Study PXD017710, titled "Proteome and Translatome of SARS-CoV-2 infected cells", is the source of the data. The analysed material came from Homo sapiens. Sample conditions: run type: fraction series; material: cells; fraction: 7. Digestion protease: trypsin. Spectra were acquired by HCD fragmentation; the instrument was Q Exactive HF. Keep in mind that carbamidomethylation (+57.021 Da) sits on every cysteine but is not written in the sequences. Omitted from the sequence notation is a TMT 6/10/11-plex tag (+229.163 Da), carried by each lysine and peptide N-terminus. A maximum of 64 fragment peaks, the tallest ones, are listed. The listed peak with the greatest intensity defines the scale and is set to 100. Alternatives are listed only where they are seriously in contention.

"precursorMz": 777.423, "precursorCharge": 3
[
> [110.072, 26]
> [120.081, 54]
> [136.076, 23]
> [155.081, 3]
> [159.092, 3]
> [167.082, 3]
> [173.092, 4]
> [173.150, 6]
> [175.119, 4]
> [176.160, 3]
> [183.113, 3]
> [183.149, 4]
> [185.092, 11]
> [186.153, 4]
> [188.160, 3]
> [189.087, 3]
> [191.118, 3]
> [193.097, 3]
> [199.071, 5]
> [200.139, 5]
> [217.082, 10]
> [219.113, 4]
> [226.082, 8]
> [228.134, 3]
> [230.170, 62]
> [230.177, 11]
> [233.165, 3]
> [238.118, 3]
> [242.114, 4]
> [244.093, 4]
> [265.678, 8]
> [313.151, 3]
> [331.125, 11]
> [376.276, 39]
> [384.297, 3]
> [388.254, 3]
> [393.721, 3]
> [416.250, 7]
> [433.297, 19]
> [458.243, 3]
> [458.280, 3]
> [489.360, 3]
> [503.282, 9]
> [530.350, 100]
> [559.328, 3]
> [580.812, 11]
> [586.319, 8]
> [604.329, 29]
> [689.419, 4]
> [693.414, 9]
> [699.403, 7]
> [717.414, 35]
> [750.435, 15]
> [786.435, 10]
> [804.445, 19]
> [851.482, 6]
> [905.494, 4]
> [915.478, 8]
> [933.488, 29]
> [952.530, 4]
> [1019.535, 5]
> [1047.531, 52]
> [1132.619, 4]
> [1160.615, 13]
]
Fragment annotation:
120.081: F immonium
136.076: Y immonium
155.081: internal PG
159.092: W immonium
173.092: internal AT
189.087: internal ST
191.118: internal FA-CO
199.071: internal SE-H2O
200.139: internal NL-CO
217.082: internal SE
219.113: internal FA
226.082: internal EN-H2O
228.134: internal NL
230.170: intact tag
244.093: internal EN
265.678: y3++
331.125: internal SEN
376.276: y1
388.254: a1
416.250: b1
433.297: y2
503.282: b2
530.350: y3
586.319: b3-H2O
604.329: b3
689.419: a4
693.414: y4
699.403: b4-H2O
717.414: b4
750.435: y5
786.435: b5-H2O
804.445: b5
851.482: y6
905.494: a6
915.478: b6-H2O
933.488: b6
952.530: y7
1019.535: a7
1047.531: b7
1132.619: a8
1160.615: b8
Likeliest peptide: WSTISENLFATTGYPGK (99%)
Formula: C102[13C]8H166N22[15N]2O31
Monoisotopic mass: 2329.2360 Da
Backbone bonds with an ion: 15 of 16
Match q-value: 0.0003
Protein match: Nucleoporin Nup37 (NUP37, Q8NFH4)
Organism: Homo sapiens
Observed mass: 2329.247 Da